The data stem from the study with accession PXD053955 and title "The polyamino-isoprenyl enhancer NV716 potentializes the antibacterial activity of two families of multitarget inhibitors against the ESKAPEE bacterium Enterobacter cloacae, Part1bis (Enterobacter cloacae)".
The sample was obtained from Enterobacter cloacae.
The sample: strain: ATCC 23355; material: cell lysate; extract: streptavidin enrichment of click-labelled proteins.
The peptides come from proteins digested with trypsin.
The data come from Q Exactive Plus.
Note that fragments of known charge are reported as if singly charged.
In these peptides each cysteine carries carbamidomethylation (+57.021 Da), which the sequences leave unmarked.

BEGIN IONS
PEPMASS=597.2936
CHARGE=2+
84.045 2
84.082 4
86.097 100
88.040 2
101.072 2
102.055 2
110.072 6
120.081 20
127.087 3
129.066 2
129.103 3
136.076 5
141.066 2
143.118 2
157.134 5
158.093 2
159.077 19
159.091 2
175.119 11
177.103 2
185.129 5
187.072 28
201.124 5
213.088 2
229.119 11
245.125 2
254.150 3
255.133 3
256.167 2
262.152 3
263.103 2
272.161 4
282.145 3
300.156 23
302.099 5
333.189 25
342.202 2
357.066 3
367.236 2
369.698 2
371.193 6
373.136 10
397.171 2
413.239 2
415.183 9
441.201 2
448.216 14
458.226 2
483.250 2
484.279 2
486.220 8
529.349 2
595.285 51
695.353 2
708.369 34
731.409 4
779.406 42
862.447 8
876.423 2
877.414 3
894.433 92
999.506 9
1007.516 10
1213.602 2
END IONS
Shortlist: {"DAIDALFDASR": "99%"}
Mods: none
Formula: C51H80N14O19
Theoretical neutral mass: 1192.5724 Da
Precursor error: +0.2 ppm
Precursor neutral mass: 1192.573 Da
Peak annotations:
y1: 175.119
y2: 262.152
y3: 333.189
y4: 448.216
y5: 595.285
y6: 708.369
y7: 779.406
y8: 894.433
y9: 1007.516
b2: 187.072
b3: 300.156
b4: 415.183
b5: 486.220
y1-NH3: 158.093
y2-NH3: 245.125
y8-H2O: 876.423
y8-NH3: 877.414
b3-H2O: 282.145
b4-H2O: 397.171
a1: 88.040
a2: 159.077
a3: 272.161
a5: 458.226
int(AI-CO): 157.134
int(AI): 185.129
int(ID-CO): 201.124
int(ID): 229.119
int(FD): 263.103
int(AIDA): 371.193
int(IDAL): 413.239
imm. L/I: 86.097
imm. F: 120.081